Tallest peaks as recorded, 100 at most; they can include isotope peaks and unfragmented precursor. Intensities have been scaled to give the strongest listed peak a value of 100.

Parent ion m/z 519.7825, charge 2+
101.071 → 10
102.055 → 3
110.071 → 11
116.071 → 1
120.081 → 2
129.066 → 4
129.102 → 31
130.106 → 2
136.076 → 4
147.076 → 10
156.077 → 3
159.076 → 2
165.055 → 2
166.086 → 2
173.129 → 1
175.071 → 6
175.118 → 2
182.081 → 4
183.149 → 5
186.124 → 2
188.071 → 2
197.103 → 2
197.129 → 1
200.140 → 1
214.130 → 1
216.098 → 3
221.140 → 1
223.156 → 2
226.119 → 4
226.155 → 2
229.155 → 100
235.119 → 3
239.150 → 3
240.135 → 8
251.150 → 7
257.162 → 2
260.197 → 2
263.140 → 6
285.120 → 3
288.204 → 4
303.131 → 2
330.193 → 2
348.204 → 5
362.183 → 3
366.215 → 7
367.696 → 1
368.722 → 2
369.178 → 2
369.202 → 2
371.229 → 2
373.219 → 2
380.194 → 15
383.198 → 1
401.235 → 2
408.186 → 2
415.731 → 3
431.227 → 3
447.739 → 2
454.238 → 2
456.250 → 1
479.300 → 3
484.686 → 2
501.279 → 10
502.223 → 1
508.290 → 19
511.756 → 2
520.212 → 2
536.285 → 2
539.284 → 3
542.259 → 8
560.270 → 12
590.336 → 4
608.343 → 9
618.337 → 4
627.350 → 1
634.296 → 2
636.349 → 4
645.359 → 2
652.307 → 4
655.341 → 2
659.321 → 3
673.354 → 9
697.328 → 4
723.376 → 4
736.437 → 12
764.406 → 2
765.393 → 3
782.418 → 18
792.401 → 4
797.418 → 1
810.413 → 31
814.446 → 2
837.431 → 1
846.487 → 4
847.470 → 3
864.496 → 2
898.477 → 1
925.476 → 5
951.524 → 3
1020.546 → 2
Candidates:
  SSQKEIHPI (very strong, 99%)
Modified residues: none
Calculated monoisotopic mass: 1037.5506 Da
Mass error: -0.1 ppm
Cleavages seen: 8 of 8
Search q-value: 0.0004
Protein: Ribosome biogenesis protein BOP1 homolog (Y48B6A.1, Q9U2A9)
Protein positions: 154-162
Species: Caenorhabditis elegans
Measured neutral mass: 1037.550 Da
Assignments: imm. Q (101.071), imm. E (102.055), imm. H (110.071), a2 (147.076), b2 (175.071), int(SQ) (216.098), int(IH-CO) (223.156), y2 (229.155), int(HP) (235.119), int(IH) (251.150), int(QK) (257.162), b3-H2O (285.120), b3 (303.131), y3-H2O (348.204), int(EIH-H2O) (362.183), y3 (366.215), y6^2 (368.722), int(KEI) (371.229), int(EIH) (380.194), b4 (431.227), b8^2 (454.238), y4 (479.300), int(KEIH) (508.290), b5-H2O (542.259), b5 (560.270), y5-H2O (590.336), y5 (608.343), a6 (645.359), b6-H2O (655.341), b6 (673.354), y6 (736.437), a7 (782.418), b7-H2O (792.401), b7 (810.413), y7-H2O (846.487), y7-NH3 (847.470), y7 (864.496), y8 (951.524)

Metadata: Organism: Caenorhabditis elegans. Experimental condition: strain: syp-4::ha(ie29); gfp::cosa-1(meIs8); genotype: HA-tagged SYP-4, GFP-tagged COSA-1; material: meiotic nuclei from germline; time: young adult (48 hours after L1); medium: peptone-enriched nematode growth medium with E. coli OP50; treatment: bait: anti-HA antibody (SYP-4::HA); extract: anti-HA immunoprecipitation, in-gel digestion. Proteins were cut into peptides with chymotrypsin.